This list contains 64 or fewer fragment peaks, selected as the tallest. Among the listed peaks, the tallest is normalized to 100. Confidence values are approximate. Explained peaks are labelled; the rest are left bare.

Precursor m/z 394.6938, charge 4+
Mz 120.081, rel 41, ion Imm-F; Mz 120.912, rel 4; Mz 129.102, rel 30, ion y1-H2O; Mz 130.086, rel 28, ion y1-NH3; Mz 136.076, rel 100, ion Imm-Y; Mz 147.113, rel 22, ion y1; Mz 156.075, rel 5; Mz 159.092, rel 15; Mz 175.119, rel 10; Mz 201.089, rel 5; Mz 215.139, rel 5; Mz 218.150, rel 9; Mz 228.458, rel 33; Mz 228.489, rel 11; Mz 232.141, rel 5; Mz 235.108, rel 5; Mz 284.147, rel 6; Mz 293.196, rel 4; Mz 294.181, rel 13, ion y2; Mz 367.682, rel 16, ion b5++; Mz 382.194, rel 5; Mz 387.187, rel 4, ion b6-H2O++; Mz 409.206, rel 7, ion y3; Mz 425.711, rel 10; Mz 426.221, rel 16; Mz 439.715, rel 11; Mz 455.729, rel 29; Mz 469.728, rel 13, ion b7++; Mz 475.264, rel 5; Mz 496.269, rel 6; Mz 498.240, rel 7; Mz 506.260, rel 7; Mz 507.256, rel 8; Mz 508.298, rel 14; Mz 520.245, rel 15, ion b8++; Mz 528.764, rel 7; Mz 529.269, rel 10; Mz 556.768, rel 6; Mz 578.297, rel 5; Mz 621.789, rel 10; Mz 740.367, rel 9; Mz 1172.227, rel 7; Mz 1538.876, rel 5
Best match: REEYRGFTQDFK
Probability correct: 0.99
Molecular formula: C70H102N20O22; Monoisotopic mass: 1574.7478 Da; Matched intensity: 50%; Protein's organism: Homo sapiens; Precursor neutral mass: 1574.746 Da; Stretches of unproven order: R1-R5, G6-F7

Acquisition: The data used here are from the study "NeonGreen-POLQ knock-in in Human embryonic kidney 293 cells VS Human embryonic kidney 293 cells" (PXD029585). Origin (species): Homo sapiens. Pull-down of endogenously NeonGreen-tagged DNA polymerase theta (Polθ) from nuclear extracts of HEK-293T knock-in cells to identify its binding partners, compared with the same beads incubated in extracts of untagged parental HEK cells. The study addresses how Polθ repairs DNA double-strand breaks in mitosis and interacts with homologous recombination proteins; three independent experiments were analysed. The peptides come from proteins digested with trypsin. Acquisition details: instrument Orbitrap Exploris 480, fragmentation HCD.